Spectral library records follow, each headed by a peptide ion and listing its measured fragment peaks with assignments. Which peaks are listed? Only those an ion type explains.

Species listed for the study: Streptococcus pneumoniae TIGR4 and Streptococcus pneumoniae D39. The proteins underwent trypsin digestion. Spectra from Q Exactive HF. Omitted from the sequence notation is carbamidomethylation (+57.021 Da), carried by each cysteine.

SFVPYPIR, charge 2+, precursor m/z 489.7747
#1 72.0812   20 [immonium V]
#2 86.0967   25 [immonium L/I]
#3 120.0818   15 [immonium F]
#4 136.0755   17 [immonium Y]
#5 175.1174   20 [y1]
#6 207.1127   100 [a2]
#7 235.1087   68 [b2]
#8 323.1885   7 [y5²⁺]
#9 368.2294   14 [y3-NH3]
#10 385.2575   25 [y3]
#11 645.3707   63 [y5]
Confidence: 0.95

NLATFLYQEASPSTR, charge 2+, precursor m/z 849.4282
#1 200.1385   66 [a2]
#2 228.1351   67 [b2]
#3 460.2516   52 [y4]
#4 547.2794   28 [b5]
#5 618.3175   38 [y6]
#6 747.3622   56 [y7]
#7 875.4115   29 [y8]
#8 1038.4899   100 [y9]
#9 1151.5607   70 [b10]
#10 1298.6267   61 [y11]
Confidence: 0.99

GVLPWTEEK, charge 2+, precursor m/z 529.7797
#1 86.0969   100 [immonium L/I]
#2 102.0548   3 [immonium E]
#3 129.1023   52 [a2]
#4 130.0865   11 [y1-NH3]
#5 147.1127   8 [y1]
#6 157.0950   38 [b2]
#7 183.1491   3 [int LP-CO]
#8 211.1449   2 [int LP]
#9 231.0980   4 [int TE]
#10 256.1427   15 [int PW-CO]
#11 258.1433   10 [y2-H2O]
#12 270.1823   6 [b3]
#13 276.1582   24 [y2]
#14 284.1395   20 [int PW]
#15 360.1385   5 [int TEE]
#16 385.1890   8 [int PWT]
#17 386.1877   5 [y6-H2O²⁺]
#18 387.1901   7 [y3-H2O]
#19 395.1921   39 [y6²⁺]
#20 405.1991   5 [y3]
#21 488.2283   3 [y4-H2O]
#22 506.2455   29 [y4]
#23 514.2297   9 [int PWTE]
#24 643.2747   5 [int PWTEE]
#25 692.3223   19 [y5]
#26 771.3540   2 [y6-H2O]
#27 789.3787   27 [y6]
Confidence: 0.99